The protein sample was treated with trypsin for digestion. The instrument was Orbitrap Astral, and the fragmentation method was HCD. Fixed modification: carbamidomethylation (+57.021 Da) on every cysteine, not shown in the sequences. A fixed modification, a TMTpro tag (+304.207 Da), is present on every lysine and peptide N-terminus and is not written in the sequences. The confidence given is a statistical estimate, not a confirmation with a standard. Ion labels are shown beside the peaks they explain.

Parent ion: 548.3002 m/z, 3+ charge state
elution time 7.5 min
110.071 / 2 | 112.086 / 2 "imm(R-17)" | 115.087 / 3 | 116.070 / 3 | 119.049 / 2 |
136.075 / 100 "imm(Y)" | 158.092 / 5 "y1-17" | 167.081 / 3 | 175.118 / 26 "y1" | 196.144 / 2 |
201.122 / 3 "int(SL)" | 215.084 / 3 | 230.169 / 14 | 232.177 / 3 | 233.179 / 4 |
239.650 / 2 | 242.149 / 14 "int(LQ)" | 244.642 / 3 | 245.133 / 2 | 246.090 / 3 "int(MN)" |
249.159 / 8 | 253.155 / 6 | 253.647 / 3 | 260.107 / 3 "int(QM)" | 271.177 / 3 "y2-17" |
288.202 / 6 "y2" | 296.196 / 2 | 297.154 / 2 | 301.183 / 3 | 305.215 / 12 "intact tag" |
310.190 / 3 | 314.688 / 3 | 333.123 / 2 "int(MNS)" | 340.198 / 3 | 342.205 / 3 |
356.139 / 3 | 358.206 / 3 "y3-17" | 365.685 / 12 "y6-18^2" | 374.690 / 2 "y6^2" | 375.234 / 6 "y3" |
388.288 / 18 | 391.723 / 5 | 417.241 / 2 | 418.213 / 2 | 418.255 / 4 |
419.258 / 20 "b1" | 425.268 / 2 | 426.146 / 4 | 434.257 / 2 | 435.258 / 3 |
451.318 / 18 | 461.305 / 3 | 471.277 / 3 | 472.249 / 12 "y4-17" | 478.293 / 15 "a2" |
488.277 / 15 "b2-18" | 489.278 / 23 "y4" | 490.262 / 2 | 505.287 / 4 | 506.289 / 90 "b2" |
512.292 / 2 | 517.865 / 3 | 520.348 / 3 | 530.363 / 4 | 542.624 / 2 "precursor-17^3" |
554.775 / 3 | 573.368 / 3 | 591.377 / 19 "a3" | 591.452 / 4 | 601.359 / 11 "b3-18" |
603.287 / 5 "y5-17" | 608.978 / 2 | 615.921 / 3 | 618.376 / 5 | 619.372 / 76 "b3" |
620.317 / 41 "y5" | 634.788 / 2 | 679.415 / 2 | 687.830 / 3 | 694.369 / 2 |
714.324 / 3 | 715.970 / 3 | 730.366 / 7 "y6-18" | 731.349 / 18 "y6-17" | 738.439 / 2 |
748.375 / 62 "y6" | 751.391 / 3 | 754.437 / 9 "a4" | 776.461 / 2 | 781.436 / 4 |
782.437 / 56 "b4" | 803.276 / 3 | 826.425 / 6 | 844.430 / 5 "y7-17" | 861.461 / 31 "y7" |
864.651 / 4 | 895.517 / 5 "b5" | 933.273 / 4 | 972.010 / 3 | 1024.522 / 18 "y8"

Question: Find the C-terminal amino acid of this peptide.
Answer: Arginine, R.

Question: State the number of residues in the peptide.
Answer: Residue count: 11.

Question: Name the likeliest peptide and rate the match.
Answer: NSLYLQMNSLR (99%)

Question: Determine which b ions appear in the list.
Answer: b1, b2, b3, b4 and b5.

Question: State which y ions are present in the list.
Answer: y1, y2, y3, y4, y5, y6, y7 and y8.

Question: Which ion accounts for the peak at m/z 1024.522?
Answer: It is y8 at m/z 1024.522: the last 8 residues (YLQMNSLR), charge 1+.

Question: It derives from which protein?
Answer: Immunoglobulin heavy variable 3-43D (IGHV3-43D, P0DP04), residues 96 to 106 (shared; other genes: 8).